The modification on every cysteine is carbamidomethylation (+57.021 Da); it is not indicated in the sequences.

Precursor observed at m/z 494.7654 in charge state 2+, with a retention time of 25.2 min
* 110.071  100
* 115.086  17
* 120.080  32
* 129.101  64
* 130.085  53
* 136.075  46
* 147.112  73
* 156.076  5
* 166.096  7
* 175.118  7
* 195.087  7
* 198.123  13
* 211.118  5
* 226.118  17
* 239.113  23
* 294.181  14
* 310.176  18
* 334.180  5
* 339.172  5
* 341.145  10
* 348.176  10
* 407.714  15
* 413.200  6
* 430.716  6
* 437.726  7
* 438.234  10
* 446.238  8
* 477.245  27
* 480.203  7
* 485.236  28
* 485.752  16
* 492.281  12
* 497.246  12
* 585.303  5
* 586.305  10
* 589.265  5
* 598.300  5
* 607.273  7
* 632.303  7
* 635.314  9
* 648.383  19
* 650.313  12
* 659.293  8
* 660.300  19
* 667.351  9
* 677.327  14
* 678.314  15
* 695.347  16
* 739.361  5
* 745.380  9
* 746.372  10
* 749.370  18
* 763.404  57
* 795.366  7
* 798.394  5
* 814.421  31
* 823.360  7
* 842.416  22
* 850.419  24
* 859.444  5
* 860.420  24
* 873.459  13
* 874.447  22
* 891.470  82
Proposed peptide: PQDRPTFK
Confidence: 0.99
Modifications: none | Calculated monoisotopic mass: 987.5138 Da | Mass error: +2.5 ppm | Intensity explained: 52% | Bonds covered: 6 of 7 | Measured neutral mass: 987.516 Da
Matched peaks:
120.080	F immonium
129.101	y(1)-H2O
130.085	y(1)-NH3
147.112	y(1)
198.123	a(2)
226.118	b(2)
294.181	y(2)
339.172	b(6)-H2O++
341.145	b(3)
348.176	b(6)++
413.200	b(7)-NH3++
437.726	y(7)-NH3++
446.238	y(7)++
492.281	y(4)
497.246	b(4)
648.383	y(5)
667.351	a(6)
678.314	b(6)-NH3
695.347	b(6)
763.404	y(6)
814.421	a(7)
842.416	b(7)
873.459	y(7)-H2O
874.447	y(7)-NH3
891.470	y(7)

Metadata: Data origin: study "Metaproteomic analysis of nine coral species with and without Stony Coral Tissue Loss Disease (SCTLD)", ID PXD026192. Conditions of this sample: organism: Meandrina meandrites; material: coral nubbin (tissue with skeleton). Proteins were digested with trypsin. Mass spectrometer used: Orbitrap Fusion Lumos.